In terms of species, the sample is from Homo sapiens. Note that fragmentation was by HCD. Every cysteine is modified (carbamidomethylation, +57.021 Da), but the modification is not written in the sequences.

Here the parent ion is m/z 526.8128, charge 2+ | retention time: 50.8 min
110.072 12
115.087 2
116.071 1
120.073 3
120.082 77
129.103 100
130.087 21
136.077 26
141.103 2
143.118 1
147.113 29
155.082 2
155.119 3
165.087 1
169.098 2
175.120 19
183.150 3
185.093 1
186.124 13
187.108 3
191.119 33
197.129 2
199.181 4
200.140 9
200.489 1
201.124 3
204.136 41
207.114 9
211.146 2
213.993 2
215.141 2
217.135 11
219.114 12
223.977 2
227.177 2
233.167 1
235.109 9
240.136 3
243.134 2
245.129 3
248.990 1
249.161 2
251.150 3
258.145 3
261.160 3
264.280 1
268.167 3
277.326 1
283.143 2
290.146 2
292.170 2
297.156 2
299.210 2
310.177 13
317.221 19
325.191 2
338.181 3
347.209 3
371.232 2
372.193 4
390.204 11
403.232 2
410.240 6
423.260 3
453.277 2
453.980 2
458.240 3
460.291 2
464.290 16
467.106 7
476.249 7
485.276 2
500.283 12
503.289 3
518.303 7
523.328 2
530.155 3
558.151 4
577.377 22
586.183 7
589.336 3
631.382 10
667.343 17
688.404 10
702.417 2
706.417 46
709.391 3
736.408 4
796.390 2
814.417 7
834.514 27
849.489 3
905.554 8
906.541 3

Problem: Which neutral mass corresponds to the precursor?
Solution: In daltons, 1051.611, from (m/z − 1.00728) × 2.

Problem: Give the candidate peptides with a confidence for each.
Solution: FAKELFLGK
Probability: 99%

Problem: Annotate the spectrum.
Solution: 147.113 y1; 204.136 y2; 317.221 y3; 464.290 y4; 577.377 y5; 706.417 y6; 834.514 y7; 905.554 y8; 453.277 y8^2; 219.114 b2; 347.209 b3; 476.249 b4; 589.336 b5; 736.408 b6; 849.489 b7; 129.103 y1-H2O; 130.087 y1-NH3; 186.124 y2-H2O; 187.108 y2-NH3; 299.210 y3-H2O; 688.404 y6-H2O; 458.240 b4-H2O; 191.119 a2; 518.303 precursor-NH3^2; 200.140 internal AK; 215.141 internal EL-CO; 233.167 internal LF-CO; 240.136 internal KE-H2O; 243.134 internal EL; 258.145 internal KE; 261.160 internal LF; 371.232 internal KEL; 372.193 internal ELF-H2O; 390.204 internal ELF; 503.289 internal ELFL; 120.082 imm F

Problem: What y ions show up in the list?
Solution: y1, y2, y3, y4, y5, y6, y7 and y8.